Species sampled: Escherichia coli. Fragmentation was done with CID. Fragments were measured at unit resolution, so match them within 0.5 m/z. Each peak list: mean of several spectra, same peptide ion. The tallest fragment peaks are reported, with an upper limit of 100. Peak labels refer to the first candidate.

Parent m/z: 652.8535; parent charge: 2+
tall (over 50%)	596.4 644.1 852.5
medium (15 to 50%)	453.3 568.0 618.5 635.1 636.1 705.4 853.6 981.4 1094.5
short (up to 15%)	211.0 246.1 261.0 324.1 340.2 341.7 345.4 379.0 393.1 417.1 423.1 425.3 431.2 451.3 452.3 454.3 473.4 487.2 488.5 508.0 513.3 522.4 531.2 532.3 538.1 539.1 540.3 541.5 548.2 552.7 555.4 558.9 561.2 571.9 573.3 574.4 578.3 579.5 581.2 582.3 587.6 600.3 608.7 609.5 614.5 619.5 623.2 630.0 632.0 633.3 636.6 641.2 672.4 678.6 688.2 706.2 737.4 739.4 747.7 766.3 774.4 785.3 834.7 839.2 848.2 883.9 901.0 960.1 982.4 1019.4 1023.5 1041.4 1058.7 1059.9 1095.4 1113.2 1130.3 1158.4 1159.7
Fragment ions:
m/z 246.1: y2
m/z 345.4: y3
m/z 531.2: y4
m/z 618.5: y5
m/z 705.4: y6
m/z 852.5: y7
m/z 981.4: y8
m/z 1094.5: y9
m/z 596.4: y10^2+
m/z 211.0: b2
m/z 324.1: b3
m/z 453.3: b4
m/z 600.3: b5
m/z 774.4: b7
m/z 513.3: y4-H2O
m/z 582.3: b5-H2O
m/z 425.3: a4
m/z 644.1: precursor-H2O^2+
m/z 454.3: b4 iso1
m/z 532.3: y4 iso1
m/z 619.5: y5 iso1
m/z 853.6: y7 iso1
m/z 982.4: y8 iso1
m/z 1095.4: y9 iso1
Proposed sequence: LPLEFSSWVAR
Probability: 0.99
Calculated monoisotopic mass: 1303.6925 Da
Backbone bonds with an ion: 9 of 10
Taxon: Escherichia coli